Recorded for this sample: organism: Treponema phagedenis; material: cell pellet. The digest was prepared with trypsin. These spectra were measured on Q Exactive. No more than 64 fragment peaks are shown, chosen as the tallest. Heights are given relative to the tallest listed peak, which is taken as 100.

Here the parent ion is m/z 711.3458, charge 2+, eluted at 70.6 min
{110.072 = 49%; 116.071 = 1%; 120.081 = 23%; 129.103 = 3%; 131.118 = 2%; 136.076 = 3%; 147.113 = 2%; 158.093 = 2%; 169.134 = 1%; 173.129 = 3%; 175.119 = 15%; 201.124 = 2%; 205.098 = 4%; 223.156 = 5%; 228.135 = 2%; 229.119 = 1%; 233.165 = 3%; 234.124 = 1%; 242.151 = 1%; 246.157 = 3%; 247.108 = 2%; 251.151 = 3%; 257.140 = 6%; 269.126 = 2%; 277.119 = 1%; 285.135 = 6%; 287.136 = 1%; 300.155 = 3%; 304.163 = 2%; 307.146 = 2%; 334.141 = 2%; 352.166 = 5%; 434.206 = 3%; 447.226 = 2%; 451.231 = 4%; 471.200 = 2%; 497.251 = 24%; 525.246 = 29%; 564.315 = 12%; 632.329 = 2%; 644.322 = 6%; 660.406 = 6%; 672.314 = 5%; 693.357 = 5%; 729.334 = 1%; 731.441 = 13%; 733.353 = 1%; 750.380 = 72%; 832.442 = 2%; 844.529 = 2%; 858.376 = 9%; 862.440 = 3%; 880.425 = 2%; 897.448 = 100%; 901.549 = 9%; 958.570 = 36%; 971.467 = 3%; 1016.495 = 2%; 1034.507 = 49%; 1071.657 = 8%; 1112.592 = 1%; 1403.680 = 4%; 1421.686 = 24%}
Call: [-17.0265]-QYLHFGELFER
Chance of being right: 99%
Mods: cyclisation to pyroglutamate on the N-terminus; Calculated mass: 1420.6776 Da; Precursor error: -0.4 ppm; Explained intensity: 79%; Bond coverage: 8 of 10; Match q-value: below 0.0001; Protein: V-type ATP synthase beta chain (atpB, A0A0B7GQB5); Residues: 401-411; Neutral mass: 1420.677 Da; Residues whose order the peaks leave open: Q1-L3
Peak assignments: 110.072 [immonium H] | 120.081 [immonium F] | 136.076 [immonium Y] | 158.093 [y1-NH3] | 175.119 [y1] | 223.156 [internal LH-CO] | 247.108 [a2] | 251.151 [internal LH] | 257.140 [internal HF-CO] | 277.119 [internal FE] | 285.135 [internal HF] | 287.136 [y2-NH3] | 300.155 [internal GEL] | 304.163 [y2] | 334.141 [internal FGE] | 434.206 [y3-NH3] | 447.226 [internal FGEL] | 451.231 [y3] | 471.200 [internal HFGE] | 497.251 [a4] | 525.246 [b4] | 564.315 [y4] | 644.322 [a5] | 672.314 [b5] | 693.357 [y5] | 729.334 [b6] | 733.353 [y6-NH3] | 750.380 [y6] | 858.376 [b7] | 880.425 [y7-NH3] | 897.448 [y7] | 971.467 [b8] | 1016.495 [y8-H2O] | 1034.507 [y8] | 1421.686 [p]
Likely also present: FGFIGGIAGTIITR/2 at m/z 711.91, with 205.098 [b2] | 352.166 [b3] | 660.406 [y6] | 731.441 [y7] | 844.529 [y8] | 901.549 [y9] | 958.570 [y10] | 1071.657 [y11]